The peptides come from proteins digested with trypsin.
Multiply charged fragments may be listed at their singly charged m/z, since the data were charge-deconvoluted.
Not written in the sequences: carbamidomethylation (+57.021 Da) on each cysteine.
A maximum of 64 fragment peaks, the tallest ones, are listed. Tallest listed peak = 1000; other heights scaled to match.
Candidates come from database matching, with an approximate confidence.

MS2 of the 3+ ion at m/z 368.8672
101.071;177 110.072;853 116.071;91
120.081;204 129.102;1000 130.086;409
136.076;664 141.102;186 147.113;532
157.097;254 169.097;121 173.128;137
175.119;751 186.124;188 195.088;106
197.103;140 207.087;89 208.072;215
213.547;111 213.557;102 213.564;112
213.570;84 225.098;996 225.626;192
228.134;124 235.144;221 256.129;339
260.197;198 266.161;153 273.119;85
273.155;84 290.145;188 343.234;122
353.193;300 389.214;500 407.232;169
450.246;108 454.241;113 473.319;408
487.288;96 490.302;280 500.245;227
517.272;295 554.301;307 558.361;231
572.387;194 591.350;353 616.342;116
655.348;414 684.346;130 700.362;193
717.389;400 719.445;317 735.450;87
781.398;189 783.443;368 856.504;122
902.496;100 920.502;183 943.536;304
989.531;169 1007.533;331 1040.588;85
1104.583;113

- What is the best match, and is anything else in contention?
  PSHKTFM(ox)IK - near certain

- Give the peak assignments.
  110.07 H immonium
120.08 F immonium
129.10 y(1)-18
130.09 y(1)-17
147.11 y(1)
157.10 a(2)
225.63 b(4)^2
260.20 y(2)
343.23 y(3)-64
353.19 int SHK
407.23 y(3)
450.25 b(4)
454.24 int SHKT
490.30 y(4)-64
554.30 y(4)
591.35 y(5)-64
655.35 y(5)
719.45 y(6)-64
781.40 b(7)-64
783.44 y(6)
856.50 y(7)-64
902.50 y(7)-18
920.50 y(7)
943.54 y(8)-64
989.53 y(8)-18
1007.53 y(8)
1104.58 prec

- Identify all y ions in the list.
  y1, y2, y3, y4, y5, y6, y7 and y8.

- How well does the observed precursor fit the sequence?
  The m/z calculates to 368.8672, so the error is 0.0 ppm.

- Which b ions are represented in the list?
  b4.

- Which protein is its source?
  60S ribosomal protein L39-3 (LOC104244315, A0A1U7Y1K3, Nicotiana sylvestris), residues 2 to 10.